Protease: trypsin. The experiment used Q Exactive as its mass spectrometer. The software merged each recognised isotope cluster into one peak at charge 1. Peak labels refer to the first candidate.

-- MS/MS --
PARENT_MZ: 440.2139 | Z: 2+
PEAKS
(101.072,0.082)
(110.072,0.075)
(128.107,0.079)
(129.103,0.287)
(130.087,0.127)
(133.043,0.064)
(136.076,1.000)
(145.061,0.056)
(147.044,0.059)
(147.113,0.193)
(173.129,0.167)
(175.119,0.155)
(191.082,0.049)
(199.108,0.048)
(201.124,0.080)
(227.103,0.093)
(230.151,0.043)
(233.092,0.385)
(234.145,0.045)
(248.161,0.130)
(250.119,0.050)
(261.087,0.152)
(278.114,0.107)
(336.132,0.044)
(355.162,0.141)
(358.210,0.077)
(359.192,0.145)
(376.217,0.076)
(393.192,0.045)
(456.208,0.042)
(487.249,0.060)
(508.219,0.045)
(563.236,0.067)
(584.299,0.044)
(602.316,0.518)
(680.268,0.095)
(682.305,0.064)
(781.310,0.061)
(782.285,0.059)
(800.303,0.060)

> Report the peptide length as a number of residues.
Number of residues: 7.

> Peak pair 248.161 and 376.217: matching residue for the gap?
The interval measures 128.056 and matches glutamine (Q), residue mass 128.059.

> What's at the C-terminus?
K = lysine.

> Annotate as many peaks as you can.
147.11: y1, 248.16: y2, 376.22: y3, 602.32: y5, 278.11: b2, 129.10: y1-H2O, 130.09: y1-NH3, 230.15: y2-H2O, 358.21: y3-H2O, 359.19: y3-NH3, 487.25: y4-H2O, 584.30: y5-H2O, 261.09: b2-NH3, 250.12: a2, 199.11: int(PE-CO), 227.10: int(PE), 355.16: int(PEQ), 456.21: int(PEQT), 101.07: imm Q, 136.08: imm Y

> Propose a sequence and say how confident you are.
{"YNPEQTK": 0.98}

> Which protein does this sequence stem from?
1-acyl-sn-glycerol-3-phosphate acyltransferase epsilon (AGPAT5, Q9NUQ2), residues 177 to 183.

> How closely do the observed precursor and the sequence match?
Theory gives m/z 440.2140; the error is then -0.2 ppm.

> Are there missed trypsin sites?
Count: 0.

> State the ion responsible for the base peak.
m/z 136.076 is due to imm Y, that is, the immonium ion of tyrosine.